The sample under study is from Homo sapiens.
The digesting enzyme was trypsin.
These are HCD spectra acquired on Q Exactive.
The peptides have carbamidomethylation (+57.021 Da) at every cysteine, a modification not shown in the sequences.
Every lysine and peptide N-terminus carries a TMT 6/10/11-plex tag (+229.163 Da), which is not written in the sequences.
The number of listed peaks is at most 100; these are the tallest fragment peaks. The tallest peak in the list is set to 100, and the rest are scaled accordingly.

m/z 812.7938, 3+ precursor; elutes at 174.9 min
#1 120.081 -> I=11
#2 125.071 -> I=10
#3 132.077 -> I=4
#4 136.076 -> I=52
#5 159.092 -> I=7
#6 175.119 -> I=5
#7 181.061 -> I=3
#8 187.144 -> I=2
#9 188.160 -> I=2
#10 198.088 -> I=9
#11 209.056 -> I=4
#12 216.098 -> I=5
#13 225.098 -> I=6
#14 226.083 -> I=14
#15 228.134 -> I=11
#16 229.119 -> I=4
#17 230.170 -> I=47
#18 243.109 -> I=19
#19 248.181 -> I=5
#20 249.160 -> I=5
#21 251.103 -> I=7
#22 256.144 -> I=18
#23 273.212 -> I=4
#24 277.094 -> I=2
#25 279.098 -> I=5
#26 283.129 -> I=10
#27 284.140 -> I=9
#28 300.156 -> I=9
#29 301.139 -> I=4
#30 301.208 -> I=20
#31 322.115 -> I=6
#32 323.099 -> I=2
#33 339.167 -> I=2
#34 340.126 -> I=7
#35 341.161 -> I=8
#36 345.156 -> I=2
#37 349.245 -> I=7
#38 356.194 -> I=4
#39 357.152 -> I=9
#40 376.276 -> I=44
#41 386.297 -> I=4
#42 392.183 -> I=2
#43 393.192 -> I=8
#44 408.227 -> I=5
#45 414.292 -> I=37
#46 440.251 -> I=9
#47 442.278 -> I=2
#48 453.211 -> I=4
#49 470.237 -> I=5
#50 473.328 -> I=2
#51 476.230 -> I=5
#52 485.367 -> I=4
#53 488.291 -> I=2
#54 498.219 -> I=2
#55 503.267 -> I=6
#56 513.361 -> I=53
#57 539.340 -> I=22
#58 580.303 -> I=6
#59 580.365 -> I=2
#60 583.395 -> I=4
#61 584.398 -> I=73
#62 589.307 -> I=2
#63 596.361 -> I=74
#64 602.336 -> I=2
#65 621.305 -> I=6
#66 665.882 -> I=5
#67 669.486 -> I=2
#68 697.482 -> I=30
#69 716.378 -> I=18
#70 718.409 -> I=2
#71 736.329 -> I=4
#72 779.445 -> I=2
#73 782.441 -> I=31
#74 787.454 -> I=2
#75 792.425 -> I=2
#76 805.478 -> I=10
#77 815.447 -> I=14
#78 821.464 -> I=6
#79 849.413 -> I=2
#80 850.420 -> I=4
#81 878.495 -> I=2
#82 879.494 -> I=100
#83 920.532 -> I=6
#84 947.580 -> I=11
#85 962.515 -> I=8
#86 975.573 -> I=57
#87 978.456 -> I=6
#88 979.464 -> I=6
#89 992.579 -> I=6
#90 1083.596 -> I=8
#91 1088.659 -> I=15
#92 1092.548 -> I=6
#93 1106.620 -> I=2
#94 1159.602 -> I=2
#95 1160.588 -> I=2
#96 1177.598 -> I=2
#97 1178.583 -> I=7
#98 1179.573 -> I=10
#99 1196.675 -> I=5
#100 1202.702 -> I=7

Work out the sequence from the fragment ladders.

The precursor sits at m/z 812.7938 with charge 3+, so the neutral mass is 2435.360 Da.

The y series goes from the C-terminus, and its starting value is water plus a proton (19.018):
y1 376.276: +357.258 = K(+229.16)
y2 539.340: +163.064 = Y
y3 596.361: +57.021 = G
y4 782.441: +186.080 = W
y5 879.494: +97.053 = P
y6 992.579: +113.085 = L/I
y7 1106.620: +114.041 = N
From the last y ion to the whole peptide (MH+): 1329.75 = an open gap

b-ion ladder, read starting at the N-terminus, from a single proton (1.007):
b1 301.208: +300.201 = A with the terminal +229.16
b2 414.292: +113.084 = L/I
b3 513.361: +99.069 = V
b4 584.398: +71.037 = A
b5 697.482: +113.084 = L/I
b7 975.573: +278.091 = tentatively D + Y, or F + M, or M + M(+15.99), order unknown
b8 1088.659: +113.086 = L/I
b9 1202.702: +114.043 = N

From b 1202.702, y 1106.620 and the neutral mass: 128.05 = Q

That gives ALVAL<278.091>LNQNLPWGYK; these steps do not settle the rest. L is written for L/I.

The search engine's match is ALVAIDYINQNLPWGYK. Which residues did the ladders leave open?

DY weighs 278.090, for the gap of 278.091.
Total: 2435.362 Da calculated, 2435.360 Da from the precursor.

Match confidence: secure
Annotation: {"Y immonium": 136.076, "W immonium": 159.092, "IN internal": 228.134, "ID internal": 229.119, "tag ion": 230.170, "NQ internal": 243.109, "DY-CO internal": 251.103, "PW-CO internal": 256.144, "a1": 273.212, "DY internal": 279.098, "PW internal": 284.140, "AID internal": 300.156, "b1": 301.208, "PWG internal": 341.161, "INQ internal": 356.194, "NQN internal": 357.152, "y1": 376.276, "a2": 386.297, "IDY internal": 392.183, "b2": 414.292, "y5²⁺": 440.251, "INQN internal": 470.237, "a3": 485.367, "b3": 513.361, "y2": 539.340, "b4": 584.398, "y3": 596.361, "a5": 669.486, "b5": 697.482, "y4": 782.441, "y5": 879.494, "a7": 947.580, "y14²⁺": 962.515, "b7": 975.573, "y6": 992.579, "b8": 1088.659, "y7": 1106.620, "b9": 1202.702}